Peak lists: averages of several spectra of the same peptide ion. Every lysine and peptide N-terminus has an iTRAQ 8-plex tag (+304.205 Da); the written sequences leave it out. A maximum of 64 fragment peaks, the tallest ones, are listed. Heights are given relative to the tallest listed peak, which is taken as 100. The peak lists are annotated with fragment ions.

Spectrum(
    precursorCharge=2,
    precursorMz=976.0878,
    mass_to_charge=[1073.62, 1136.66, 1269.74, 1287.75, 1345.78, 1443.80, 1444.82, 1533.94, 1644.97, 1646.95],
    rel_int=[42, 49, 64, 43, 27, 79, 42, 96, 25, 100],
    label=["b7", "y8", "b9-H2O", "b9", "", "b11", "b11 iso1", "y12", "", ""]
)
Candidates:
1. ILANVEETIGVGK, 90%
PTMs: only the fixed ones | Chemical formula: C73[13C]14H151N21[15N]2O26

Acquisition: The sample was obtained from Arabidopsis thaliana. Fragmentation technique: CID. Expect fragment mass errors of up to 0.5 m/z.